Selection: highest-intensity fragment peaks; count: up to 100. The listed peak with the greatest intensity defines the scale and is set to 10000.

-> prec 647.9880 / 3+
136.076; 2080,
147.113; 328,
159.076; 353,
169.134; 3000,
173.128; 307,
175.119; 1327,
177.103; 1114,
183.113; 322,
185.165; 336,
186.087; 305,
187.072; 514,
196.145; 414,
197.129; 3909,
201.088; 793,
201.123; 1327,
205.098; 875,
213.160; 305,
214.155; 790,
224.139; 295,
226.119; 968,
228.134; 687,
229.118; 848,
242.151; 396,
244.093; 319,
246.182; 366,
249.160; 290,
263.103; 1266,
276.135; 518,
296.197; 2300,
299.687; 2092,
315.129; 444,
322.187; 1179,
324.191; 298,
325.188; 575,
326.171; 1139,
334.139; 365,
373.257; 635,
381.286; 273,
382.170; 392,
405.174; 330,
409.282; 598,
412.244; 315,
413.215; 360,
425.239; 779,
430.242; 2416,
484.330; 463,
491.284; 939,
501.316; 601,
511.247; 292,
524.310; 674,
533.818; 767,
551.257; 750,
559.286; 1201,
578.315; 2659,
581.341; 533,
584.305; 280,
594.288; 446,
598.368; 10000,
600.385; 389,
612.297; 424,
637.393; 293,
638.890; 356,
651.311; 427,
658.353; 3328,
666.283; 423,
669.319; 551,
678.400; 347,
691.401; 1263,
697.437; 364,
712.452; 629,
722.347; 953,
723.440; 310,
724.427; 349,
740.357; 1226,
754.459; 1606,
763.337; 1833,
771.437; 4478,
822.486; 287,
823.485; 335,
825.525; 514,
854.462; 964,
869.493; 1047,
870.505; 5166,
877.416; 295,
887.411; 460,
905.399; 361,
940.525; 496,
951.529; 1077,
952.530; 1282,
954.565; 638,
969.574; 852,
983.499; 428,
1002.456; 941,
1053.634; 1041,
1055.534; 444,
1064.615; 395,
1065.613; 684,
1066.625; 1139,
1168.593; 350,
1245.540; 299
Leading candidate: TPDGAGLGAFDADGVPQVVR
Confidence in the match: fairly high, 90%
PTMs: none | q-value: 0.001 | From protein: Glutamine amidotransferase type-2 domain-containing protein (FRAAL6624, Q0RBD9) | Protein positions: 34-53 | Organism: Frankia alni
Interpreted peaks: 175.12: y1 | 186.09: GAG internal | 228.13: GLG internal | 242.15: AGL internal | 244.09: DGA internal | 276.14: GAF internal | 299.69: y5²⁺ | 325.19: VPQ internal | 334.14: AFD internal | 373.26: y3 | 501.32: y4 | 581.34: y5-NH3 | 584.31: a7 | 594.29: b7-H2O | 598.37: y5 | 612.30: b7 | 651.31: b8-H2O | 669.32: b8 | 697.44: y6 | 722.35: b9-H2O | 740.36: b9 | 754.46: y7 | 869.49: y8 | 940.53: y9 | 1002.46: b11 | 1245.54: b14

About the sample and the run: The sample analysed here came from Frankia alni ACN14a. Experimental condition: strain: ACN14a. The protein sample was treated with trypsin for digestion. Spectrometer: Q Exactive.